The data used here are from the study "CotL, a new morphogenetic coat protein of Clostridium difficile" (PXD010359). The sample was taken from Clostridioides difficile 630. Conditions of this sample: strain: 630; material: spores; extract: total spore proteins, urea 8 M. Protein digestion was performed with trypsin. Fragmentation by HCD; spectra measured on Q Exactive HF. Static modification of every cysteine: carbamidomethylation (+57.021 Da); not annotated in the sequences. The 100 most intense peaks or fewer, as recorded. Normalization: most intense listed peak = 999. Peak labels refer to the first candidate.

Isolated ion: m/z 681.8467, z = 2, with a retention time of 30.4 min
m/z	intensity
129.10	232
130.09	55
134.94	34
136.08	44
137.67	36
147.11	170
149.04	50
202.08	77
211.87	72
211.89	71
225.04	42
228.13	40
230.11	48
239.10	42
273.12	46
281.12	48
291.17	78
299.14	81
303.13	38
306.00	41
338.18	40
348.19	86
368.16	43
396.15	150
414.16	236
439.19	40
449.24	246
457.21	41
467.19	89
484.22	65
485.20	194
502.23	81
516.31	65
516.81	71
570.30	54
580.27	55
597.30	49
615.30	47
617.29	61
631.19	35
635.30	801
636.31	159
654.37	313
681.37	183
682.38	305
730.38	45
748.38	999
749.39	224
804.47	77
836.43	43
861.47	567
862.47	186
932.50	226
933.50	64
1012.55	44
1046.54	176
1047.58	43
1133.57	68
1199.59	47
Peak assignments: y_1 = 147.11 | y_3 = 291.17 | y_4 = 348.19 | y_5 = 449.24 | y_7 = 635.30 | y_8 = 748.38 | y_9 = 861.47 | y_10 = 932.50 | y_11 = 1046.54 | y_12 = 1133.57 | b_3 = 230.11 | b_6 = 502.23 | b_7 = 615.30 | y_1-H2O = 129.10 | y_1-NH3 = 130.09 | y_7-H2O = 617.29 | y_8-H2O = 730.38 | b_4-H2O = 299.14 | b_5-NH3 = 414.16 | b_6-H2O = 484.22 | b_6-NH3 = 485.20 | b_7-H2O = 597.30 | internal SN = 202.08 | internal SNA = 273.12 | y_7 13C = 636.31 | y_8 13C = 749.39 | y_9 13C = 862.47 | y_10 13C = 933.50
Assignment: AGTSNAIIGETGSGK
Probability correct: 99%
Calculated mass: 1361.6787 Da | Precursor mass error: +0.1 ppm | Explained intensity: 70% | Protein match: ABC-type transport system, multidrug-family ATP-binding/permease (CD630_14730, Q18BZ3) | Organism: Clostridioides difficile | Measured neutral mass: 1361.679 Da | Order taken from the database: A1-T3, G9-E10, S13-G14